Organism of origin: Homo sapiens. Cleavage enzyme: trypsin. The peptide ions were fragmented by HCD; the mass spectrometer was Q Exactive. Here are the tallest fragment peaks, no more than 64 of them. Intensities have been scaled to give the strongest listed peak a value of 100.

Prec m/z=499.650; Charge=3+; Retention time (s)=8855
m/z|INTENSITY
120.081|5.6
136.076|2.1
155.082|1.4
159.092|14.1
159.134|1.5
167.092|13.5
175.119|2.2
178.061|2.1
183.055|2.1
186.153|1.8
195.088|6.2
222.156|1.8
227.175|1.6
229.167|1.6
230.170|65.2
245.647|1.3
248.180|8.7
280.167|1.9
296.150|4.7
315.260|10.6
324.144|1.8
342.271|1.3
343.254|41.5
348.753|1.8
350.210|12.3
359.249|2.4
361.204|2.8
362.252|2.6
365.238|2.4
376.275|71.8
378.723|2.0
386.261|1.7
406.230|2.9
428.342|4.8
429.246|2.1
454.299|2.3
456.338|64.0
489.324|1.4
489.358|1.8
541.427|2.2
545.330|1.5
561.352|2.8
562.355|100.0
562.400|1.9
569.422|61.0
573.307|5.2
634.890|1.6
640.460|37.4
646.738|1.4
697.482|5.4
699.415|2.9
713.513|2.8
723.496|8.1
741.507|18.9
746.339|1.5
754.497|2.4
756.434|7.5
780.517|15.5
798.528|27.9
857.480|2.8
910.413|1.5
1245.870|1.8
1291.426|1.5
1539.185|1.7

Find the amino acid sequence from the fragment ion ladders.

Precursor: m/z 499.650; charge: 3+; neutral mass: 1495.928 Da.

Starting from water plus a proton (19.018), the y series reads from the C-terminus:
y1 376.275: +357.257 = K(+229.16)
y2 562.355: +186.080 = W
y3 699.415: +137.060 = H
y4 756.434: +57.019 = G
y5 857.480: +101.046 = T
Difference between MH+ and the last y ion: 639.46 = a stretch of undetermined residues

For the b series, read from the N-terminus and start from a proton (1.007):
b1 343.254: +342.247 = L/I with the terminal +229.16
b2 456.338: +113.084 = L/I
b3 569.422: +113.084 = L/I
b4 640.460: +71.038 = A
b5 741.507: +101.047 = T
b6 798.528: +57.021 = G
MH+ - H2O - last b ion: 680.40 = a stretch of undetermined residues

The sequence assigned to this spectrum is (tmt)-LLLATGHWK(tmt), and its computed mass is 1495.928 Da. The steps do not tell L from I, so the letters chosen there are not shown by the ladders.

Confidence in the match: 99%
Peak assignments:
- 159.092: imm W
- 167.092: internal-GH-28
- 195.088: internal-GH
- 227.175: internal-LL
- 230.170: tag ion
- 296.150: internal-HW-28
- 315.260: a_1
- 324.144: internal-HW
- 343.254: b_1
- 350.210: y_3(2+)
- 359.249: y_1-17
- 376.275: y_1
- 378.723: y_4(2+)
- 428.342: a_2
- 429.246: y_5(2+)
- 456.338: b_2
- 541.427: a_3
- 545.330: y_2-17
- 562.355: y_2
- 569.422: b_3
- 640.460: b_4
- 699.415: y_3
- 713.513: a_5
- 723.496: b_5-18
- 741.507: b_5
- 756.434: y_4
- 780.517: b_6-18
- 798.528: b_6
- 857.480: y_5